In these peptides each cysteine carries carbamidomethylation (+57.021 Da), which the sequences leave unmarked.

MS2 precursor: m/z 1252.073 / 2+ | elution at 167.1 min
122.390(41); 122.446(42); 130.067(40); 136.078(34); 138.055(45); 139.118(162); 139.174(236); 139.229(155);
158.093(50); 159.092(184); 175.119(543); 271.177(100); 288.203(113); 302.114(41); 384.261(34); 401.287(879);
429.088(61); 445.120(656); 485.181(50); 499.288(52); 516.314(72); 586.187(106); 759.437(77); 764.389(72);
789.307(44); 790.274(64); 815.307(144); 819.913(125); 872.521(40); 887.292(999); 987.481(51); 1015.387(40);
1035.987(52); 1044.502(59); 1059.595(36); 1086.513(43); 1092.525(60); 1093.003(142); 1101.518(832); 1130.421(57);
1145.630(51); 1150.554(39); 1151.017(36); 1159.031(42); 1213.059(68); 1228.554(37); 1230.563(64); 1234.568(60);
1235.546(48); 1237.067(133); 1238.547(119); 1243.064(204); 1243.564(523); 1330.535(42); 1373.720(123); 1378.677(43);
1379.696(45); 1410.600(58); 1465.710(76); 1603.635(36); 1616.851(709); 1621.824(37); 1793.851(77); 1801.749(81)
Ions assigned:
175.119 y1
288.203 y2
401.287 y3
516.314 y4
759.437 y7
872.521 y8
1145.630 y10
1373.720 y12
1616.851 y15
987.481 y18++
1044.502 y19++
1101.518 y20++
1159.031 y21++
302.114 b2
887.292 b7
1130.421 b10
1801.749 b16
158.093 y1-NH3
271.177 y2-NH3
384.261 y3-NH3
499.288 y4-NH3
1793.851 y17-NH3
1035.987 y19-NH3++
1092.525 y20-H2O++
1093.003 y20-NH3++
1243.064 prec-H2O++
1243.564 prec-NH3++
136.078 imm(Y)
159.092 imm(W)
Match: WDNNYGDGVSPMSWIGSVDILR plus a sodium ion in place of a proton (+21.982 Da), site not determined - good, 90%
Protein match: Protein-glutamine gamma-glutamyltransferase 2 (TGM2, P21980); Location: 241-262

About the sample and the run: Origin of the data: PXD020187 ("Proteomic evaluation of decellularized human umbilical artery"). The sample comes from Homo sapiens. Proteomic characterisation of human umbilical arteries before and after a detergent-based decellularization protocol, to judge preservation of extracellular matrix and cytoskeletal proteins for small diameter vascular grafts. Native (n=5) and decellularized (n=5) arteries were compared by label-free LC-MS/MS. The sample: material: umbilical artery; treatment: decellularized (CHAPS then SDS detergent). The digest was prepared with trypsin. How were the spectra acquired? On LTQ, using HCD.